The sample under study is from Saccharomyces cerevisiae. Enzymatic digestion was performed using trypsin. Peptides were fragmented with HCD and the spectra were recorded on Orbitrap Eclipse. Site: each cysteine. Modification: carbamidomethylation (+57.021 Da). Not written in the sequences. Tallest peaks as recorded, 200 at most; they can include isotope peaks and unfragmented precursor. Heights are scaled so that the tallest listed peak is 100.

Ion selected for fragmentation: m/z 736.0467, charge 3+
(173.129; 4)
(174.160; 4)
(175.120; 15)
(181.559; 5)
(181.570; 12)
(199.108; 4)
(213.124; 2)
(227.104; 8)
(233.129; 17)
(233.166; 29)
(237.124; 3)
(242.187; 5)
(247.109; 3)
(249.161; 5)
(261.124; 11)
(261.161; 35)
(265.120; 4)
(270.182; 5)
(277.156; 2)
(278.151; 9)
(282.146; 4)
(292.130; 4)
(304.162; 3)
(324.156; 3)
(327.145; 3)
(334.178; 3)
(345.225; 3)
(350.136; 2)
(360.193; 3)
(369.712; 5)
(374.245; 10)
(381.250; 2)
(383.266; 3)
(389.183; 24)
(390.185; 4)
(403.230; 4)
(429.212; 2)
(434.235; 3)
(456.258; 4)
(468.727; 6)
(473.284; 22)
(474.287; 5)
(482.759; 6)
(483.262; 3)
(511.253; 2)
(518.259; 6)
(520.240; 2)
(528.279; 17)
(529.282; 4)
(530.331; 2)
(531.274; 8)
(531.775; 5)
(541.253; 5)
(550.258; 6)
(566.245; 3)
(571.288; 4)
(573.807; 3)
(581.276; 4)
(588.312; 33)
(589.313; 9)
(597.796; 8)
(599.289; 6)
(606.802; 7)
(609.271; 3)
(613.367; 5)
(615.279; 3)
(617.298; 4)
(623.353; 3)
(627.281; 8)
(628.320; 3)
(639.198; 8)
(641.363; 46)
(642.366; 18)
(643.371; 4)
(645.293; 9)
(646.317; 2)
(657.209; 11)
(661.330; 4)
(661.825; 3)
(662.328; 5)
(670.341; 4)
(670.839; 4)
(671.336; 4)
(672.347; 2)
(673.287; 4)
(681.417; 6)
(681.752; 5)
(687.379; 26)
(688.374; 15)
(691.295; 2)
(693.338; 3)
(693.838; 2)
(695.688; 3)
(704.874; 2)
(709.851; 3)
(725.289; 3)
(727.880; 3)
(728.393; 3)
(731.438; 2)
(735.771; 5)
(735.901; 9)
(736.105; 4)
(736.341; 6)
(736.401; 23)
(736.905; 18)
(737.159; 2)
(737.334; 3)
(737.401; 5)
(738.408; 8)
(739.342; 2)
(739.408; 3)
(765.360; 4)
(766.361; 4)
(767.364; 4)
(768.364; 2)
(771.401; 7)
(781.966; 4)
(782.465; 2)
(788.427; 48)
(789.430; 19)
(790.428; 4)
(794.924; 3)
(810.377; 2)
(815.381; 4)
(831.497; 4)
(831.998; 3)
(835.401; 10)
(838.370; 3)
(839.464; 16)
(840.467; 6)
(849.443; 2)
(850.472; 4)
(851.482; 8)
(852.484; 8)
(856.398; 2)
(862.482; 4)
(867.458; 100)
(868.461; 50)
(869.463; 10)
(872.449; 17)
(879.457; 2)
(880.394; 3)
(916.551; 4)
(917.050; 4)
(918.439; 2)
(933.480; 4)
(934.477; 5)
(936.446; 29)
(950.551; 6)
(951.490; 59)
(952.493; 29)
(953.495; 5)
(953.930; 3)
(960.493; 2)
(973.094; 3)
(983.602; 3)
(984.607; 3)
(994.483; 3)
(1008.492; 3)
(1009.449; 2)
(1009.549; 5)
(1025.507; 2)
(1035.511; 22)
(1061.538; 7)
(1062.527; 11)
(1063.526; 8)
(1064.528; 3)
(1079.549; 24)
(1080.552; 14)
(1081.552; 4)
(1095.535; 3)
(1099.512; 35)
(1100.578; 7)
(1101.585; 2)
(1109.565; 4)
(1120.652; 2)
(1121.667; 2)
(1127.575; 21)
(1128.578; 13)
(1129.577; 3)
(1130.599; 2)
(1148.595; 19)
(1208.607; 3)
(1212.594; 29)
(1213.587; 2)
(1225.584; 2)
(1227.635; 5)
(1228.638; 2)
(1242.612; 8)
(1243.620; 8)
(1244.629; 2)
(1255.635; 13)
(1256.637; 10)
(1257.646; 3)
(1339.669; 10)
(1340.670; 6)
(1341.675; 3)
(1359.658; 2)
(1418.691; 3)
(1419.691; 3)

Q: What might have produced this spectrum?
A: ERIEIPEPYQYTVDQK[Acetyl]R
Chance of being right: 0.99

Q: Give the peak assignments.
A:
mz,ion
175.120,y1
199.108,PE-CO internal
227.104,PE internal
233.129,PY-CO internal
237.124,YT-CO internal
247.109,YT-H2O internal
261.124,PY internal
265.120,YT internal
292.130,YQ internal
324.156,PEP internal
345.225,y2
369.712,b6++
389.183,PYQ internal
390.185,PYQ internal iso1
434.235,b7++
456.258,y3-NH3
473.284,y3
474.287,y3 iso1
482.759,b8++
483.262,b8++ iso1
511.253,b4-NH3
528.279,b4
529.282,b4 iso1
531.274,y8-H2O++
531.775,y8-H2O++ iso1
571.288,y4-NH3
588.312,y4
589.313,y4 iso1
613.367,a5
615.279,PEPYQ internal
623.353,b5-H2O
628.320,b10++
641.363,b5
642.366,b5 iso1
643.371,b5 iso2
661.330,y10-H2O++
670.341,y10++
670.839,y10++ iso1
671.336,y10++ iso2
687.379,y5
709.851,b11++
771.401,y6-NH3
788.427,y6
789.430,y6 iso1
790.428,y6 iso2
839.464,a7
840.467,a7 iso1
849.443,b7-H2O
867.458,b7
868.461,b7 iso1
869.463,b7 iso2
933.480,y7-H2O
951.490,y7
952.493,y7 iso1
953.495,y7 iso2
1061.538,y8-H2O
1062.527,y8-NH3
1063.526,y8-NH3 iso1
1064.528,y8-NH3 iso2
1079.549,y8
1080.552,y8 iso1
1081.552,y8 iso2
1109.565,b9-H2O
1127.575,b9
1128.578,b9 iso1
1129.577,b9 iso2
1225.584,y9-NH3
1227.635,a10
1228.638,a10 iso1
1242.612,y9
1243.620,y9 iso1
1244.629,y9 iso2
1255.635,b10
1256.637,b10 iso1
1257.646,b10 iso2
1339.669,y10
1340.670,y10 iso1
1341.675,y10 iso2
1418.691,b11
1419.691,b11 iso1

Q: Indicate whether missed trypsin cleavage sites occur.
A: Cleavage did not occur after R2; the total is 1.